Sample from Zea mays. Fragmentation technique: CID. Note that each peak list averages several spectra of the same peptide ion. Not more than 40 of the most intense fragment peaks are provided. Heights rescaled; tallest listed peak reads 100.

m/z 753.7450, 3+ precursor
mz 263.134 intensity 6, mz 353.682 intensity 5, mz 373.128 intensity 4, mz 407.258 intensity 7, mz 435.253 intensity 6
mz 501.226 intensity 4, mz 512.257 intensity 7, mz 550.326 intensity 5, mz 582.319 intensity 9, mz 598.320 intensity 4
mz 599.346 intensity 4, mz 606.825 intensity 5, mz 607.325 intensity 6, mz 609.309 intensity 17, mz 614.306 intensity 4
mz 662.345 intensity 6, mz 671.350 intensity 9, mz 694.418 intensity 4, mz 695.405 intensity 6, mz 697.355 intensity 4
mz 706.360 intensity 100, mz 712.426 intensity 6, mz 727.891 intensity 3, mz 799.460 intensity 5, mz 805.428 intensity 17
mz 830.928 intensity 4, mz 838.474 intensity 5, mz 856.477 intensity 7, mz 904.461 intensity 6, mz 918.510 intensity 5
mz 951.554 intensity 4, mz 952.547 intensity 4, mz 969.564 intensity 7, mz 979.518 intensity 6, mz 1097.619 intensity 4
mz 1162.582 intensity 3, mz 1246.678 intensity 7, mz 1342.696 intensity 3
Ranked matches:
  QPILFLSGLQDELVPPPHMK, probability 99%
Modifications: none
Explained intensity: 78%
Cleavages seen: 12 of 19
Peaks accounted for:
mz 263.134 intensity 6 ?, mz 353.682 intensity 5 y6^2+, mz 373.128 intensity 4 int QDE, mz 407.258 intensity 7 int LVPP, mz 435.253 intensity 6 b4-NH3
mz 501.226 intensity 4 ?, mz 512.257 intensity 7 y4, mz 550.326 intensity 5 ?, mz 582.319 intensity 9 b5-NH3, mz 598.320 intensity 4 ?
mz 599.346 intensity 4 b5, mz 606.825 intensity 5 ?, mz 607.325 intensity 6 ?, mz 609.309 intensity 17 y5, mz 614.306 intensity 4 ?
mz 662.345 intensity 6 ?, mz 671.350 intensity 9 ?, mz 694.418 intensity 4 b6-H2O, mz 695.405 intensity 6 b6-NH3, mz 697.355 intensity 4 ?
mz 706.360 intensity 100 y6, mz 712.426 intensity 6 b6, mz 727.891 intensity 3 ?, mz 799.460 intensity 5 b7, mz 805.428 intensity 17 y7
mz 830.928 intensity 4 y15^2+, mz 838.474 intensity 5 b8-H2O, mz 856.477 intensity 7 b8, mz 904.461 intensity 6 y16^2+, mz 918.510 intensity 5 y8
mz 951.554 intensity 4 b9-H2O, mz 952.547 intensity 4 b9-H2O iso1, mz 969.564 intensity 7 b9, mz 979.518 intensity 6 ?, mz 1097.619 intensity 4 b10
mz 1162.582 intensity 3 y10, mz 1246.678 intensity 7 ?, mz 1342.696 intensity 3 ?